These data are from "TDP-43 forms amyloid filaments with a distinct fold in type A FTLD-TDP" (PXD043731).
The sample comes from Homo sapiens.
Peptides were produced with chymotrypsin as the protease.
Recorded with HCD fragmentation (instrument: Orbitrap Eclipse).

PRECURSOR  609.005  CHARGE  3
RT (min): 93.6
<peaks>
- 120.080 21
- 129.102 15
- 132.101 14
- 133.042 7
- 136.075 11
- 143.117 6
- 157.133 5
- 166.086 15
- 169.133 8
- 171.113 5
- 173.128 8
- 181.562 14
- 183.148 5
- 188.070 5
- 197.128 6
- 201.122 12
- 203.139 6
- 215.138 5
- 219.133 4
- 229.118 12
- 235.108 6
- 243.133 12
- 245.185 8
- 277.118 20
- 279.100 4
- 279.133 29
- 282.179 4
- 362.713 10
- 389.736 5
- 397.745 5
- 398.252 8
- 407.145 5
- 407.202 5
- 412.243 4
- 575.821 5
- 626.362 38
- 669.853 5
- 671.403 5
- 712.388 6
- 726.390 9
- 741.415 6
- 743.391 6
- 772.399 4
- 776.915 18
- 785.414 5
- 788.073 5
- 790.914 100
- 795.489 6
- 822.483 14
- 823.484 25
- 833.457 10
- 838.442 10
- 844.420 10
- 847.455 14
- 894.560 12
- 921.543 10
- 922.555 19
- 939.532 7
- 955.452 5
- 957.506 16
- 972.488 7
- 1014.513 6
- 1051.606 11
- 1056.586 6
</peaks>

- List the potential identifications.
  VREVAAPDVGRMGIEIL [0.99]

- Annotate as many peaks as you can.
  132.101 y1
245.185 y2
785.414 y15++
626.362 b6
838.442 b8
575.821 b11++
669.853 b13++
726.390 b14++
790.914 b15++
847.455 b16++
712.388 y14-NH3++
776.915 y15-NH3++
120.080 b2-NH3++

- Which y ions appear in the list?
  y1, y2 and y15.

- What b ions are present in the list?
  b6, b8, b11, b13, b14, b15 and b16.

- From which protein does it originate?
  Flotillin-2 (FLOT2, Q14254), residues 134 to 150.